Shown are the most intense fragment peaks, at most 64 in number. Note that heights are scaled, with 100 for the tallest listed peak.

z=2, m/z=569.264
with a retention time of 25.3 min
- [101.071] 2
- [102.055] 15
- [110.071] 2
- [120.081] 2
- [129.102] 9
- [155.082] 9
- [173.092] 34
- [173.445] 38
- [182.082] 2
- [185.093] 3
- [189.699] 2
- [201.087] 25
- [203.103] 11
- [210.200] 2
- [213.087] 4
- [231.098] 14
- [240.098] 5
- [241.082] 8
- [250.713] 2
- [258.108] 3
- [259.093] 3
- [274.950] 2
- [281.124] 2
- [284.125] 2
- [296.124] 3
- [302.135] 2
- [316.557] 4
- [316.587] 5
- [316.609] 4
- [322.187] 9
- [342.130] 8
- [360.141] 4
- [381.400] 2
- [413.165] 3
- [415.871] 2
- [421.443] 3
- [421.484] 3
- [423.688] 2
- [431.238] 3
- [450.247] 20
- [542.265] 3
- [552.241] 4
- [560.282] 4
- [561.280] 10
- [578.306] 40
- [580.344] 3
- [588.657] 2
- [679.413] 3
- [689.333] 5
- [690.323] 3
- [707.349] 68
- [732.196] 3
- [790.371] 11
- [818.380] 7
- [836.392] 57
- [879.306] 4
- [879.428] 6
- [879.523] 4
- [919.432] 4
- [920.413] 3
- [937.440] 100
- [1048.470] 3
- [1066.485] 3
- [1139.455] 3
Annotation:
- y(2) +RF, 322.19
- y(3) +Q, 450.25
- y(4) +Q, 578.31
- y(5) +E, 707.35
- y(6) +E, 836.39
- y(7) +T, 937.44
- y(8) +E, 1066.49
- b(2) +AE, 201.09
- b(3) +T, 302.14
- y(4)-NH3, 561.28
- y(5)-H2O, 689.33
- y(5)-NH3, 690.32
- y(6)-H2O, 818.38
- y(7)-H2O, 919.43
- y(7)-NH3, 920.41
- y(8)-H2O, 1048.47
- b(3)-H2O, 284.13
- b(4)-H2O, 413.17
- a(2), 173.09
- internal ET-CO, 203.10
- internal ET-H2O, 213.09
- internal ET, 231.10
- internal EQ-H2O, 240.10
- internal EE-H2O, 241.08
- internal EQ, 258.11
- internal EE, 259.09
- internal ETE-H2O, 342.13
- internal ETE, 360.14
- internal EQQR, 542.27
- immonium Q, 101.07
- immonium E, 102.06
- immonium F, 120.08
Candidate peptides:
* AETEEQQRF: near certain
Taxon: Homo sapiens
Measured neutral mass: 1136.513 Da
Order not fixed by the main ion series: R8-F9

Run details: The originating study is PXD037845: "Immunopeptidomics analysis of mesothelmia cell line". organism=Homo sapiens. Take into account that no protease digestion was applied to these peptides. MS used: Orbitrap Fusion.